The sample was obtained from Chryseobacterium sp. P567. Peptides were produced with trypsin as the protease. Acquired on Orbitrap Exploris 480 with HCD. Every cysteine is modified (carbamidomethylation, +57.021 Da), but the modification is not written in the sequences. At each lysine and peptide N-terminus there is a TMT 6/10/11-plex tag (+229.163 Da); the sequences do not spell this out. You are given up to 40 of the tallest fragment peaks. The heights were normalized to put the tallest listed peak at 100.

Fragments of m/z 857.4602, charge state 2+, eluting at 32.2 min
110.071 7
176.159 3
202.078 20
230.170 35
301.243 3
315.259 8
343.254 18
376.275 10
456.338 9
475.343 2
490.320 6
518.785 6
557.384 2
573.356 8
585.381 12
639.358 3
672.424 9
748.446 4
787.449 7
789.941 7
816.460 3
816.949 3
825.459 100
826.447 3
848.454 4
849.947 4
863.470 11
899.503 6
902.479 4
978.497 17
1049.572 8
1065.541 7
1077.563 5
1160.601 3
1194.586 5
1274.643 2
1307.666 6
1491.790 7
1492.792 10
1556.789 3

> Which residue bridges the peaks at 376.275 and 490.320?
The peaks are 114.045 apart, matching asparagine (N) with residue mass 114.043.

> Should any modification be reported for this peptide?
Yes (oxidation on M8).

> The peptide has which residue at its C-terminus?
Lysine, i.e. K.

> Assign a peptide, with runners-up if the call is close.
LLEYDDVM[Oxidation]NK
Probability: 0.99

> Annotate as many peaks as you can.
cleaved tag 230.170
a1 315.259
b1 343.254
y1 376.275
b2 456.338
y2 490.320
a3 557.384
y3-CH4SO 573.356
b3 585.381
y4-CH4SO 672.424
b4 748.446
y5-CH4SO 787.449
precursor-CH4SO++ 825.459
precursor-H2O++ 848.454
b5 863.470
y6-CH4SO 902.479
b6 978.497
a7 1049.572
y7-CH4SO 1065.541
b7 1077.563
b8-CH4SO 1160.601
y8-CH4SO 1194.586
b9-CH4SO 1274.643
y9-CH4SO 1307.666

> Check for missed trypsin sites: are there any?
None.

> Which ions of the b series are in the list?
b1, b2, b3, b4, b5, b6 and b7.

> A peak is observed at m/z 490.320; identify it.
mz=490.320; ion=y2; description=the last 2 residues (NK), charge 1+